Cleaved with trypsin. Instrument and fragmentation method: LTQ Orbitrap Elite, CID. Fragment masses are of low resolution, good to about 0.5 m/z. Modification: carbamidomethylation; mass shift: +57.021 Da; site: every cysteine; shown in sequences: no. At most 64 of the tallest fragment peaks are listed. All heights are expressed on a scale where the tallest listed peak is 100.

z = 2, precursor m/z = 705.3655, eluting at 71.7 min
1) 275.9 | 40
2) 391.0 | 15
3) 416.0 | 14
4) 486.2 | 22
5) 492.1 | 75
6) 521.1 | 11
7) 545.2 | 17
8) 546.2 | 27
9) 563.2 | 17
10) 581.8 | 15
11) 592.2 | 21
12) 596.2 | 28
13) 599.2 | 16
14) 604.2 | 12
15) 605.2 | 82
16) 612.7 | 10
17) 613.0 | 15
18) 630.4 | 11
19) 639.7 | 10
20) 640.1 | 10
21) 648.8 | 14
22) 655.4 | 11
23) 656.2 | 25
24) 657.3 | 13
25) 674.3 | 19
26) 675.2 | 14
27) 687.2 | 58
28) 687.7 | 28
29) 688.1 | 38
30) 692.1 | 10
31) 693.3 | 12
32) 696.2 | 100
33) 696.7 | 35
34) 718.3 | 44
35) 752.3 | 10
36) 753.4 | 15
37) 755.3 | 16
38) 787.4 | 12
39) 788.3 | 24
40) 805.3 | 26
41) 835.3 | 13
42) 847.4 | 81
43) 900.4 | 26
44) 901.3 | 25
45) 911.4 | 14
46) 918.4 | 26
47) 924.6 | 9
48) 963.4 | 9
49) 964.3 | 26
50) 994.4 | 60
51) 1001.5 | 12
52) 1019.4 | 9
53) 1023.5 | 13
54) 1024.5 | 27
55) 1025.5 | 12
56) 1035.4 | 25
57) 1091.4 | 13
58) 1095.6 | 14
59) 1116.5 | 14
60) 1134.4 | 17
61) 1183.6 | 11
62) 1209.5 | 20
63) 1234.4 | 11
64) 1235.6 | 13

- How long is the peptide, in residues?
  12 residues long.

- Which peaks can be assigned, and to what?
  275.9  y2+ +TR
391.0  y3+ +D
492.1  y4+ +T
605.2  y5+ +L
718.3  y6+ +L
847.4  y7+ +E
994.4  y8+ +F
1095.6  y9+ +T
1209.5  y10+ +N
648.8  y11++ +S
416.0  b4+
563.2  b5+ +F
692.1  b6+ +E
805.3  b7+ +L
918.4  b8+ +L
1019.4  b9+ +T
1134.4  b10+ +D
1235.6  b11+ +T
545.2  b5-H2O+
546.2  b5-NH3+
787.4  b7-H2O+
788.3  b7-NH3+
900.4  b8-H2O+
1001.5  b9-H2O+
1116.5  b10-H2O+
696.2  p-H2O++

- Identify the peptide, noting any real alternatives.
  ISNTFELLTDTR
Certainty: firm, 99%
Competing matches: nothing close

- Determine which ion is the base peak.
  The peak at m/z 696.2 is p-H2O++: the whole peptide after loss of water.

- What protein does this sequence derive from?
  TolC family protein (GUK36_06170, A0A6P0D849, Rhizobium leguminosarum), residues 424 to 435 (other genes whose proteins hold it: 18).